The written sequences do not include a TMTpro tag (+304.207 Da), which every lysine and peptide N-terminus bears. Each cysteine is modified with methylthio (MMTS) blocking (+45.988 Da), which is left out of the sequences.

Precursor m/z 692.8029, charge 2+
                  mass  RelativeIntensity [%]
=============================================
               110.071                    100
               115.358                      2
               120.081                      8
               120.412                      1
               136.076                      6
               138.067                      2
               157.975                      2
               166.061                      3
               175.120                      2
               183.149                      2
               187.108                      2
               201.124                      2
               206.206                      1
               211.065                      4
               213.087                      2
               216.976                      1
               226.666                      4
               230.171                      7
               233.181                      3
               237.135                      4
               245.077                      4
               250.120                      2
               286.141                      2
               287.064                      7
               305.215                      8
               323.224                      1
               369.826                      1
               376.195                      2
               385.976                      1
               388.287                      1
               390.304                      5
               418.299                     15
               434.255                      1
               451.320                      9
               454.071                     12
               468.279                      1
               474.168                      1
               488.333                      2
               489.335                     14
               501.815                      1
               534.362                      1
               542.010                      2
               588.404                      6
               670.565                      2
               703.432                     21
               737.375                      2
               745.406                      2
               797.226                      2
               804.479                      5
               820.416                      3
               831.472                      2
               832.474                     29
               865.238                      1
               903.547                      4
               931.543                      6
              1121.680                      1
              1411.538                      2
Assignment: IAVDEVHCC
Certainty: 98%
Modifications: only the fixed ones; Chemical formula: C50[13C]7H94N12[15N]2O17S4; Calculated monoisotopic mass: 1383.5980 Da; Precursor mass error: -4.9 ppm; Intensity explained: 71%; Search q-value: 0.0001; Protein: ATP-dependent DNA helicase Q1 (RECQL, P46063); Neutral mass: 1383.591 Da; Cleavage: one end was not made by the enzyme
Peak identities: 110.071 is immonium H, 237.135 is internal VH, 245.077 is internal DE, 286.141 is internal AVD, 287.064 is internal HC, 305.215 is intact tag, 390.304 is a1, 418.299 is b1, 454.071 is y3, 489.335 is b2, 588.404 is b3, 703.432 is b4, 804.479 is a5, 832.474 is b5, 903.547 is a6, 931.543 is b6

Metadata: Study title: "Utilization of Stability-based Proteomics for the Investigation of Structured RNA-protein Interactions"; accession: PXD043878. The sample comes from Homo sapiens. Sample conditions: strain: LNCaP; material: nuclear lysate. For digestion, trypsin was used. Instrument: Orbitrap Exploris 480 (fragmentation by HCD).